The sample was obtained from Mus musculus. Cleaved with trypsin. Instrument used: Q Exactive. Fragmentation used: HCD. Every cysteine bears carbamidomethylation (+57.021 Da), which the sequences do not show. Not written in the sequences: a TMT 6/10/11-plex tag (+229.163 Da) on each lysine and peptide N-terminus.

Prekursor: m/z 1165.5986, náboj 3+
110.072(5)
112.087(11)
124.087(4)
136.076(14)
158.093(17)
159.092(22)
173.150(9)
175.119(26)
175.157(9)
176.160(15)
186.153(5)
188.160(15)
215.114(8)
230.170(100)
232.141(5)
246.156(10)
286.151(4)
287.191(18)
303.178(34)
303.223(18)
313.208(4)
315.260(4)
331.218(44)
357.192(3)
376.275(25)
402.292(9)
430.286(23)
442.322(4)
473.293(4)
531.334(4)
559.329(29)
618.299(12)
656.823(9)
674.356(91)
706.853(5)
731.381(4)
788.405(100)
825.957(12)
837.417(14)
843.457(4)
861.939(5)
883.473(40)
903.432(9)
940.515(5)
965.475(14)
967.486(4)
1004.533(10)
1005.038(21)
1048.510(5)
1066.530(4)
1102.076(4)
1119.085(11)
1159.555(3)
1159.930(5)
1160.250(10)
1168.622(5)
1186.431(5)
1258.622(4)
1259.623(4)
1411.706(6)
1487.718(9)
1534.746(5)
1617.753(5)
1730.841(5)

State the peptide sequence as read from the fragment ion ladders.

The neutral mass is 3493.774 Da for the 3+ precursor at m/z 1165.5986.

Starting from water plus a proton (19.018), the y series reads from the C-terminus:
y1 175.119: +156.101 = R
y2 232.141: +57.022 = G
y3 303.178: +71.037 = A
y5 618.299: +315.121 = a gap that may be E + W (this step gives no order)
y6 731.381: +113.082 = L/I
y7 788.405: +57.024 = G
y8 903.432: +115.027 = D
y10 1159.555: +256.123 = a gap consistent with Q + Q
y11 1258.622: +99.067 = V
y13 1487.718: +229.096 = a gap that may be Q + T (this step gives no order)
MH+ exceeds the last y ion by 2007.06, corresponding to a stretch of undetermined residues

b ions read from the N-terminal end; the starting point is a proton (1.007):
b1 331.218: +330.211 = T with the terminal +229.16
b2 430.286: +99.068 = V
b3 559.329: +129.043 = E
b4 674.356: +115.027 = D
b5 837.417: +163.061 = Y
b6 965.475: +128.058 = Q
b7 1066.530: +101.055 = T

Between the cleavages of b 1066.530 and y 1487.718, by the precursor mass: 941.54 = a stretch of undetermined residues

What the steps support is TVEDYQT(941.54 Da)(229.096 Da)V(256.123 Da)DGL(315.121 Da)AGR; they leave the rest open. L is written for L/I.

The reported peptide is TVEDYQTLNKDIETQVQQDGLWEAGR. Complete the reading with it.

LNK(tmt)DIE accounts for the 941.54 gap (calc. 941.538).
TQ accounts for the 229.096 gap (calc. 229.106).
QQ accounts for the 256.123 gap (calc. 256.117).
WE accounts for the 315.121 gap (calc. 315.122).
The whole peptide comes to 3493.773 Da, against 3493.774 measured.

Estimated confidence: very strong
Fragment ions:
y(1): 175.12
y(2): 232.14
y(3): 303.18
y(5): 618.30
y(6): 731.38
y(7): 788.41
y(8): 903.43
y(10): 1159.56
y(11): 1258.62
y(13): 1487.72
b(1): 331.22
b(2): 430.29
b(3): 559.33
b(4): 674.36
b(5): 837.42
b(6): 965.48
b(7): 1066.53
b(10)(2+): 825.96
b(11)(2+): 883.47
b(13)(2+): 1004.53
b(15)(2+): 1119.09
b(16)(2+): 1168.62
y(1)-17: 158.09
y(2)-17: 215.11
y(3)-17: 286.15
y(6)-18(2+): 357.19
b(7)-18: 1048.51
a(1): 303.22
a(2): 402.29
a(3): 531.33
parent-17(3+): 1159.93
int(KD): 473.29
immonium R-17: 112.09
immonium Y: 136.08
immonium W: 159.09
tag ion: 230.17
b(13)(2+) isotope: 1005.04
y(11) isotope: 1259.62